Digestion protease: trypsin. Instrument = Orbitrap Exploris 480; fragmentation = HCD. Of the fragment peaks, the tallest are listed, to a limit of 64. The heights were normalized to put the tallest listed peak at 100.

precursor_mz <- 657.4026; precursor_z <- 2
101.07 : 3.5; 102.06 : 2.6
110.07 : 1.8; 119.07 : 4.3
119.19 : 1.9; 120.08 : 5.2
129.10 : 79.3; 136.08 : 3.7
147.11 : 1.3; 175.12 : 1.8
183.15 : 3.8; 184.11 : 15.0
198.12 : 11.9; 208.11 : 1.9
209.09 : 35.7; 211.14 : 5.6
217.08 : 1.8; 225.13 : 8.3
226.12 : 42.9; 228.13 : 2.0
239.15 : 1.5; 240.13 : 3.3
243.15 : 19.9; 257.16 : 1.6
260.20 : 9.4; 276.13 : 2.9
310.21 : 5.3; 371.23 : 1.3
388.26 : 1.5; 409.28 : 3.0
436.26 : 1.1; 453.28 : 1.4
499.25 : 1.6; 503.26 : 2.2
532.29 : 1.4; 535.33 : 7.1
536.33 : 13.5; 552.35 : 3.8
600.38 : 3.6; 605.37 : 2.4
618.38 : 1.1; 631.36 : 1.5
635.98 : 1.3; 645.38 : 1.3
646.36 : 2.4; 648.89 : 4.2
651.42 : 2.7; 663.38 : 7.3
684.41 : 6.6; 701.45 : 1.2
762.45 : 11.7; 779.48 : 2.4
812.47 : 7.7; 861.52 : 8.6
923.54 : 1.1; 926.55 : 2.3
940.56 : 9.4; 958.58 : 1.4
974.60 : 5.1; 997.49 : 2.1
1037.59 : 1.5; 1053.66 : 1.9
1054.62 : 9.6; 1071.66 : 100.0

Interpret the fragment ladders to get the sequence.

The precursor appears at m/z 657.4026 with charge 2+; its neutral mass is 1312.791 Da.

Series: y; read from: C-terminus; start: water plus a proton (19.018):
y2 260.20: +241.18 = a gap consistent with K + L/I
y3 388.26: +128.06 = Q
y4 535.33: +147.07 = F
y5 663.38: +128.05 = Q
y6 762.45: +99.07 = V
y7 861.52: +99.07 = V
y8 974.60: +113.08 = L/I
y9 1071.66: +97.06 = P
Gap from the last y ion to MH+: 242.14 = a gap consistent with E + L/I, or K + N

The b series is read from the N-terminus and starts from a proton (1.007):
b2 243.15: +242.14 = a gap consistent with E + L/I, or K + N
b4 453.28: +210.13 = a gap consistent with L/I + P
b5 552.35: +99.07 = V
b6 651.42: +99.07 = V
b7 779.48: +128.06 = Q
b8 926.55: +147.07 = F
b9 1054.62: +128.07 = Q
From: last b ion; to: whole peptide (MH+ - H2O); difference: 241.17 = a gap consistent with K + L/I

That gives <gap 242.14>PLVVQFQ<gap 241.18>; these steps do not settle the rest. L = Leu or Ile.

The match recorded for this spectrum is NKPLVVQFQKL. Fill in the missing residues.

NK accounts for the 242.14 gap (calc. 242.138).
KL accounts for the 241.18 gap (calc. 241.179).
Peptide mass: 1312.787 Da (calculated).

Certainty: very high
Labelled peaks: 101.07: imm Q, 120.08: imm F, 183.15: PL-CO internal, 211.14: PL internal, 225.13: b2-H2O, 226.12: b2-NH3, 228.13: VQ internal, 243.15: b2, 257.16: QK internal, 260.20: y2, 276.13: QF internal, 310.21: PLV internal, 371.23: y3-NH3, 388.26: y3, 409.28: PLVV internal, 436.26: b4-NH3, 453.28: b4, 503.26: VQFQ internal, 532.29: QFQK internal, 535.33: y4, 536.33: y9++, 552.35: b5, 600.38: y10++, 646.36: y5-NH3, 648.89: precursor-NH3++, 651.42: b6, 663.38: y5, 684.41: PLVVQF internal, 762.45: y6, 779.48: b7, 861.52: y7, 926.55: b8, 974.60: y8, 1037.59: b9-NH3, 1054.62: b9, 1071.66: y9